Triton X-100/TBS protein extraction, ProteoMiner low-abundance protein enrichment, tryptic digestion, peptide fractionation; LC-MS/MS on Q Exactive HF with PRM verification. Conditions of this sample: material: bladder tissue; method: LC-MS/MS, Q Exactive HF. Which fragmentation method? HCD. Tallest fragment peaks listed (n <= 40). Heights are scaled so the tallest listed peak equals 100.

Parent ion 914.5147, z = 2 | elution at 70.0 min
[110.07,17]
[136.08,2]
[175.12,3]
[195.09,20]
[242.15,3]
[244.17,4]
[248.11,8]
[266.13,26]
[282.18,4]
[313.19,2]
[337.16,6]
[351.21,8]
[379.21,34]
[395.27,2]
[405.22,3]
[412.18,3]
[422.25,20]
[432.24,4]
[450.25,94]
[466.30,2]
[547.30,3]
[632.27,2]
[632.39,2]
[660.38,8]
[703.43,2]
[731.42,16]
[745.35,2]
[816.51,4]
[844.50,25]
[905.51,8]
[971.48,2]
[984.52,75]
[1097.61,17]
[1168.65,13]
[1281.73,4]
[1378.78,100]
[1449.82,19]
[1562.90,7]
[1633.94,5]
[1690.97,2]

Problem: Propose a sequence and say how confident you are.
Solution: HGALAPLAIPSAAAAAAAAGR
ID confidence: 99%
Alternative assignments: none found

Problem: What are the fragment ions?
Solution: y1 at 175.12; y12 at 984.52; y13 at 1097.61; y14 at 1168.65; y15 at 1281.73; y16 at 1378.78; y17 at 1449.82; y18 at 1562.90; y19 at 1633.94; y20 at 1690.97; b2 at 195.09; b3 at 266.13; b4 at 379.21; b5 at 450.25; b6 at 547.30; b7 at 660.38; b8 at 731.42; b9 at 844.50; b3-H2O at 248.11; b5-H2O at 432.24; a4 at 351.21; a5 at 422.25; a7 at 632.39; a8 at 703.43; a9 at 816.51; precursor-H2O^2 at 905.51; internal-GAL at 242.15; internal-LAP at 282.18; internal-GALA at 313.19; internal-LAPL at 395.27; immonium H at 110.07